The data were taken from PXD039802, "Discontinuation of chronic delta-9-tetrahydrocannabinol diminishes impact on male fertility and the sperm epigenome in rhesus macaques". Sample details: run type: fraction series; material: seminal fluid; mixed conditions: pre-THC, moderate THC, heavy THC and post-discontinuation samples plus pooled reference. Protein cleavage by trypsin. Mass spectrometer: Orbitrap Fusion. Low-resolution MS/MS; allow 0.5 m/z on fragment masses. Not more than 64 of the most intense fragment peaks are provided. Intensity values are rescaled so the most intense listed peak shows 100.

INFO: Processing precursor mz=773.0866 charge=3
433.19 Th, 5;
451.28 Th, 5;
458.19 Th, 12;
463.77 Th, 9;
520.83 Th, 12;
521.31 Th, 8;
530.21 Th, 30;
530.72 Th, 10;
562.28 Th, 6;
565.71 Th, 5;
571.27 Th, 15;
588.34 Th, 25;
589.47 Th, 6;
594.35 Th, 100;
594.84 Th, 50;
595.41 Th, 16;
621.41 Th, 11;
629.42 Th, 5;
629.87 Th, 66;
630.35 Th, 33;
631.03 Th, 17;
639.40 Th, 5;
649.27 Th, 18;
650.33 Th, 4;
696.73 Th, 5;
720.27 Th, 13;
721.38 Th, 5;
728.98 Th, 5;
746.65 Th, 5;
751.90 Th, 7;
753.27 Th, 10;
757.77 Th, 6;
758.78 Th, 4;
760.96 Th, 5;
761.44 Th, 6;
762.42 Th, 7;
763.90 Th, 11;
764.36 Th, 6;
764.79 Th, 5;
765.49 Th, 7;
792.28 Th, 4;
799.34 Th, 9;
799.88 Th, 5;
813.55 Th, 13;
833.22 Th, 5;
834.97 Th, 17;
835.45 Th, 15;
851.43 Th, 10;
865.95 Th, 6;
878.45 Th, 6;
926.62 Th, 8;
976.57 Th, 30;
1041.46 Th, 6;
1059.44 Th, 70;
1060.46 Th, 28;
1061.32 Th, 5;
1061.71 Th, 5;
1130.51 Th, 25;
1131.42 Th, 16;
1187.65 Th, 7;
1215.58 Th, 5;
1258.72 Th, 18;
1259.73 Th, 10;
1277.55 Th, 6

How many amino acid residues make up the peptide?
A total of 18 residues.

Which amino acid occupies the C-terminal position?
Arginine (R).

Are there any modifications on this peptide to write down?
Yes, it bears a TMTpro tag on the N-terminus.

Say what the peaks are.
ion	m/z
y3	433.19
y4	562.28
y5	649.27
y6	720.27
y9	1059.44
y9(2+)	530.21
y10	1130.51
y10(2+)	565.71
y11	1277.55
y11(2+)	639.40
y13(2+)	753.27
b3	588.34
b5	813.55
b6	926.62
b6(2+)	463.77
b7(2+)	520.83
b8	1187.65
b8(2+)	594.35
b9	1258.72
b9(2+)	629.87
b12(2+)	799.34
b13(2+)	834.97
b14(2+)	878.45
y9-18	1041.46
b3 iso1	589.47
y5 iso1	650.33
y6 iso1	721.38
y9 iso1	1060.46
y10 iso1	1131.42
b9 iso1	1259.73

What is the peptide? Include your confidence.
(tmtpro)-VLAPQINFAPEIASEEER
Match confidence: very strong, 99%
Alternative assignments: none

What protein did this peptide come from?
Ribosyldihydronicotinamide dehydrogenase [quinone] (NQO2, H9EXS0), residues 184 to 201; the same sequence is also encoded elsewhere (other genes: 1).

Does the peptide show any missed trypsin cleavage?
Missed sites: 0.